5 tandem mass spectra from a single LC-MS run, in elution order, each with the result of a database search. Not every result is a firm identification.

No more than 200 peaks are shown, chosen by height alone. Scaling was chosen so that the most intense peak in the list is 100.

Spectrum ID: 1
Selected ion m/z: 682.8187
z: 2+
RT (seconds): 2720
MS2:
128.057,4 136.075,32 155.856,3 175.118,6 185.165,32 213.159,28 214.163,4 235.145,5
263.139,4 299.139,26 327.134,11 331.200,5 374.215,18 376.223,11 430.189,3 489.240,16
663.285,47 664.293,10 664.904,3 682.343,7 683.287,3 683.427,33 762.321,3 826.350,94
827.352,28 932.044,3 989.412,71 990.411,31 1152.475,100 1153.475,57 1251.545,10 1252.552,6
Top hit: IVYYYC[+71.0371]DAAGR 0.90
Modified residues: propionamide on C6 | Precursor mass error: -0.2 ppm | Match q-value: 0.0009
Annotated peaks: y(1) = 175.118; y(4) = 374.215; y(5) = 489.240; y(6) = 663.285; y(7) = 826.350; y(8) = 989.412; y(9) = 1152.475; y(10) = 1251.545; b(2) = 213.159; b(3) = 376.223; a(2) = 185.165; int VY-CO = 235.145; int VY = 263.139; int YY-CO = 299.139; int YY = 327.134; Y immonium = 136.075; b(2) isotope = 214.163; y(6) isotope = 664.293; y(7) isotope = 827.352; y(8) isotope = 990.411; y(9) isotope = 1153.475; y(10) isotope = 1252.552

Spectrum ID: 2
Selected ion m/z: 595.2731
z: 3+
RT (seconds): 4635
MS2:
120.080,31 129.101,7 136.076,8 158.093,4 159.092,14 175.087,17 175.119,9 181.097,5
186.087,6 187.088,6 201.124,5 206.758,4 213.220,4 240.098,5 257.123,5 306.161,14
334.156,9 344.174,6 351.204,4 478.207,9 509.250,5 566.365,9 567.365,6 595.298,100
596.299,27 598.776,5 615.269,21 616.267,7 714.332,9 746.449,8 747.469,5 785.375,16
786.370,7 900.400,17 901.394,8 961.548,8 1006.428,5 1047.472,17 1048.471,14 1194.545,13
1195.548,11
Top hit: FWNAAFFDAVHC[+57.0215]E[+14.0157]R 0.90
Modified residues: carbamidomethylation on C12 and methylation on E13 | Precursor mass error: +2.1 ppm | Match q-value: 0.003
Annotated peaks: y(1) = 175.119; y(3) = 478.207; y(4) = 615.269; y(5) = 714.332; y(6) = 785.375; y(7) = 900.400; y(8) = 1047.472; y(9) = 1194.545; b(2) = 334.156; y(1)-NH3 = 158.093; a(2) = 306.161; int NA = 186.087; int NAA = 257.123; F immonium = 120.080; W immonium = 159.092; y(4) isotope = 616.267; y(8) isotope = 1048.471; y(9) isotope = 1195.548

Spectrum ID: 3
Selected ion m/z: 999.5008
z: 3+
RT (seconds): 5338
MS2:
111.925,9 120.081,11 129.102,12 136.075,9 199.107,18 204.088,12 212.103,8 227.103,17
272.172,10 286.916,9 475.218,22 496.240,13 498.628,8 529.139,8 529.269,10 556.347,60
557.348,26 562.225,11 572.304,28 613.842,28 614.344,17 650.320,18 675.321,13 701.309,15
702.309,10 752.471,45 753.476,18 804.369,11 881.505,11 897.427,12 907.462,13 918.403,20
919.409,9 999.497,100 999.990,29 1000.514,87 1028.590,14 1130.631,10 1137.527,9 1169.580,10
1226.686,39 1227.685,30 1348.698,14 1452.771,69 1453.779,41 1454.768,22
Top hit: STC[+71.0371]AQLENPSVETLPEPTFEPVPIQAK 0.35
Annotated peaks: y(5) = 556.347; y(7) = 752.471; y(8) = 881.505; y(9) = 1028.590; y(11) = 1226.686; y(11)²⁺ = 613.842; y(13) = 1452.771; b(5) = 562.225; b(6) = 675.321; b(7) = 804.369; b(8) = 918.403; y(1)-H2O = 129.102; int PT = 199.107; int NP = 212.103; int PE = 227.103; int EPTF = 475.218; F immonium = 120.081; y(5) isotope = 557.348; y(11)²⁺ isotope = 614.344; y(7) isotope = 753.476; b(8) isotope = 919.409; y(11) isotope = 1227.685; y(13) isotope = 1453.779

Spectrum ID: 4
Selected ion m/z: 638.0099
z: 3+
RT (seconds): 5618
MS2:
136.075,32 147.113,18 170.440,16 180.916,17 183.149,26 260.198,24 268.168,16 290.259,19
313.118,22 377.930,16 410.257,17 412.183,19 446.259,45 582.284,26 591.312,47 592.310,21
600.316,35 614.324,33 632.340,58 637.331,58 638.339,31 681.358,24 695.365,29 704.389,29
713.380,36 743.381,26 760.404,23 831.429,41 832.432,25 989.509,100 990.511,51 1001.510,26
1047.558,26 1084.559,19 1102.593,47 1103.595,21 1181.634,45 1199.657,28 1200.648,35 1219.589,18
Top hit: LGLN[+0.9840]GASVPLGTAQWGELK 0.90
Modified residues: deamidation on N4 | Precursor mass error: -1.2 ppm
Annotated peaks: y(1) = 147.113; y(2) = 260.198; y(4) = 446.259; y(5) = 632.340; y(6) = 760.404; y(7) = 831.429; y(9) = 989.509; y(10) = 1102.593; y(11) = 1199.657; y(11)²⁺ = 600.316; b(7) = 614.324; b(8) = 713.380; y(6)-NH3 = 743.381; y(10)-H2O = 1084.559; y(11)-H2O = 1181.634; y(11)-H2O²⁺ = 591.312; b(8)-H2O = 695.365; int PLG = 268.168; y(7) isotope = 832.432; y(9) isotope = 990.511; y(10) isotope = 1103.595

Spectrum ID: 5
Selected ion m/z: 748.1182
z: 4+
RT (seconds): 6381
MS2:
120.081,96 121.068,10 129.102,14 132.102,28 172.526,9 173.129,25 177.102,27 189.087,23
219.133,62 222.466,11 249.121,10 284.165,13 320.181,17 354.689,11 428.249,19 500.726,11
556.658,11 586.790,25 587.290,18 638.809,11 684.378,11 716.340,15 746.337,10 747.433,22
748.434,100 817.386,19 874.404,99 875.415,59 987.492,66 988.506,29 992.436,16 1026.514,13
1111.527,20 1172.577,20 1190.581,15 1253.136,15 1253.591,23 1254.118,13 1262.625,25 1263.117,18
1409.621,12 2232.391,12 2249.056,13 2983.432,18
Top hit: KLADQC[+57.0215]TGLQGFLVFHSFGGGTGSGFTSL 0.90
Modified residues: carbamidomethylation on C6 | Precursor mass error: -0.1 ppm | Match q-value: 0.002
Annotated peaks: y(1) = 132.102; y(2) = 219.133; y(3) = 320.181; b(4) = 428.249; b(6) = 716.340; b(7) = 817.386; b(8) = 874.404; b(9) = 987.492; b(11) = 1172.577; b(11)²⁺ = 586.790; b(25)-NH3²⁺ = 1253.591; int TS = 189.087; int FT = 249.121; F immonium = 120.081; b(11)²⁺ isotope = 587.290; b(8) isotope = 875.415

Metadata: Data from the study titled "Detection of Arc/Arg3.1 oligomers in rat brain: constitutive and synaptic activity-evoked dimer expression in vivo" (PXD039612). Sample source (organism): Rattus norvegicus. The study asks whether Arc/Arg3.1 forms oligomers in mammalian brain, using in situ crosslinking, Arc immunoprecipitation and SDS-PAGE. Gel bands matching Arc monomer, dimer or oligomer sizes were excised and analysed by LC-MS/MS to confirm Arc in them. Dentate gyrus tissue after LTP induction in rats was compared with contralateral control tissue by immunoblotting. Protein digestion was performed with trypsin. Precursors were fragmented using HCD; instrument: Orbitrap Exploris 480.